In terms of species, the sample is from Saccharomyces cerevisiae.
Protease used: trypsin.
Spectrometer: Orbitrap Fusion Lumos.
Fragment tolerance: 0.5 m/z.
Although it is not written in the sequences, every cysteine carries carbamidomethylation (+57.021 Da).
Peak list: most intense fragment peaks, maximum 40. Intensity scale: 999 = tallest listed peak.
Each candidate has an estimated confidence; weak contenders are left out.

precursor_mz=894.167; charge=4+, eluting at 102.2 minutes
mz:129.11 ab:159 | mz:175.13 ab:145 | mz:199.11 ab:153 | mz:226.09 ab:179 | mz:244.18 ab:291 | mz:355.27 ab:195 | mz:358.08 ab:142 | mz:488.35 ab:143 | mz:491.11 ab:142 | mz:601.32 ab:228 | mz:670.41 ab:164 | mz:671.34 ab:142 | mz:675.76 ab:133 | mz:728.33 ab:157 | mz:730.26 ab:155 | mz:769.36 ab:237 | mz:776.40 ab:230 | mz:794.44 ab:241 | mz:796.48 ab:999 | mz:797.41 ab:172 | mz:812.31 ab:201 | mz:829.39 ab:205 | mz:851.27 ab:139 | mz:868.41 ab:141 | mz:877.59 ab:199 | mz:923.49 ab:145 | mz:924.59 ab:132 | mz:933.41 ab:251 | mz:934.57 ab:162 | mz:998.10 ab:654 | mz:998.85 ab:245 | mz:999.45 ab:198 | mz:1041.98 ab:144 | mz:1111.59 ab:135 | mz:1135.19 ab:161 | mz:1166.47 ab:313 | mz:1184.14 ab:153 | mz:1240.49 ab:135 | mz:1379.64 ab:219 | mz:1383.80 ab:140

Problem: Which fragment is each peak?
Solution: y2 +PK at 244.18 | y4 +DE at 488.35 | y5 +L at 601.32 | y25+++ at 998.85 | b7 at 794.44 | b8 +E at 923.49 | b10 +NE at 1166.47 | b12 +NV at 1379.64 | b16++ at 933.41 | b17++ +E at 998.10 | y1-H2O at 129.11 | y2-H2O at 226.09 | y3-H2O at 355.27 | y6-H3PO4 at 670.41 | y7-H3PO4 at 769.36 | y10-H3PO4 at 1111.59 | b7-H2O at 776.40 | a2 at 199.11

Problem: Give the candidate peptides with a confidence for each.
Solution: IIEHSDVENENVKDNEELQEIDNVS[Phospho]LDEPK
Match confidence: 99%

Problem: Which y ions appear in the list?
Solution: y2, y4, y5 and y25.

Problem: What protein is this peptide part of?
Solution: Ubiquitin carboxyl-terminal hydrolase 1 (UBP1, P25037), residues 614 to 643.

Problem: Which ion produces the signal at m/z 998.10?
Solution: The ion b17++ gives the peak at m/z 998.10; it corresponds to the first 17 residues (IIEHSDVENENVKDNEE), charge 2+.

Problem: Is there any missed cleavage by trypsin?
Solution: Missed after K13; count 1.